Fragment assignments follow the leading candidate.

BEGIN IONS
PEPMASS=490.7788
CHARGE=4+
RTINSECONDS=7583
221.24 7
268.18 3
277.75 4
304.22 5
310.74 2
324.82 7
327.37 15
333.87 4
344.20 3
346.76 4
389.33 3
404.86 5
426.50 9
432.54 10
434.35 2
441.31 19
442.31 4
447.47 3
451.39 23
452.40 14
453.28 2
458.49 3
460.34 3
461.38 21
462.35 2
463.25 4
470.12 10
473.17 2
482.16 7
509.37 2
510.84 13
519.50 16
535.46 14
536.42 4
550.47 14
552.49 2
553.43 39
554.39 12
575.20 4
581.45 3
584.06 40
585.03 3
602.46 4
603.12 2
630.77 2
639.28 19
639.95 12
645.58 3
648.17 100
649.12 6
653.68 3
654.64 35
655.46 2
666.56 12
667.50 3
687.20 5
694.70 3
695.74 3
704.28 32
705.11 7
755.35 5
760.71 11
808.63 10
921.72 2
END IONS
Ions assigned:
y2+	304.22
y3+	441.31
y3++	221.24
y4+	554.39
y5++	327.37
y8++	519.50
y9++	584.06
y10++	648.17
y10+++	432.54
y11+++	470.12
b2+	553.43
b3+	666.56
b8++	654.64
b10++	760.71
b2-H2O+	535.46
b9++ or y11++	704.28
y3+ isotope	442.31
b3+ isotope	667.50
Rank 1: [+304.2071]-FTLQELRDVLHER 99%
Molecular formula: C81[13C]7H143N23[15N]2O25
Theoretical neutral mass: 1959.0862 Da
Mass error: -0.1 ppm
Cleavages seen: 8 of 12
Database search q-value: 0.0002
Protein: RILP-like protein 1 (RILPL1, Q5EBL4)
Location: 294-306
Observed mass: 1959.086 Da

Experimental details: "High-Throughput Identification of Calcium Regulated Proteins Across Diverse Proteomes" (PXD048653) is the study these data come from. The sample analysed here came from Homo sapiens. Experimental condition: strain: HEK293T; material: cell lysate, soluble fraction after heating; treatment: thermal gradient 42-62 °C (PISA). Enzymatic digestion was performed using trypsin. Note that the data were acquired on Orbitrap Eclipse with CID fragmentation. MS2 resolution: low (0.5 m/z tolerance).